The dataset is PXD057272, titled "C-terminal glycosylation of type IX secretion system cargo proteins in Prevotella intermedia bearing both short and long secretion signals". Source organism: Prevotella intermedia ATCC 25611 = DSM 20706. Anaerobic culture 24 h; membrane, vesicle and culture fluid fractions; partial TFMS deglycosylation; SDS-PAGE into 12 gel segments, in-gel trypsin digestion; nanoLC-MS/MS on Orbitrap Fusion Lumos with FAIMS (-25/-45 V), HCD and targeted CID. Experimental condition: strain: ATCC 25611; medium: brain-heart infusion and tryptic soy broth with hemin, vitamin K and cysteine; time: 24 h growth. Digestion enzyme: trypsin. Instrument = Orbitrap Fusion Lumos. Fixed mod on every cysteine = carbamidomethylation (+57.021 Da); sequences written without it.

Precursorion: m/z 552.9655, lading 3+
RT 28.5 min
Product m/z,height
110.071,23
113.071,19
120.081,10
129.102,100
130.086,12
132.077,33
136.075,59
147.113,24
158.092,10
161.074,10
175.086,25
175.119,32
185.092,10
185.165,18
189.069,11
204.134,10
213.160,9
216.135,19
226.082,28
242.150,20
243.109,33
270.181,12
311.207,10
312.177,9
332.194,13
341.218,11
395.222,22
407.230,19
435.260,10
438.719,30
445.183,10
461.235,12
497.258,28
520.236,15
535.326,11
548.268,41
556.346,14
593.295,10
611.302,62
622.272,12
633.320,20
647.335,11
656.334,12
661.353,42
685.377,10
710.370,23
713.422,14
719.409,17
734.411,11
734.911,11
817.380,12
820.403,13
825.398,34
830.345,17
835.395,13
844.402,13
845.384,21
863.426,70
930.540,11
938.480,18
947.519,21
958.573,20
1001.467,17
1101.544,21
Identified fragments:
y1	175.119
y2	312.177
y4	497.258
y5	611.302
y6	710.370
y7	825.398
y8	938.480
y9	1101.544
b2	216.135
b5	556.346
b6	719.409
b8	947.519
y1-NH3	158.092
y8-NH3++	461.235
b3-H2O	311.207
LQV internal	341.218
immonium H	110.071
immonium Y	136.075
Candidates: {"SKLQVYLDVNGQHR": 0.99}
Theoretical neutral mass: 1655.8744 Da
Backbone bonds with an ion: 9 of 13
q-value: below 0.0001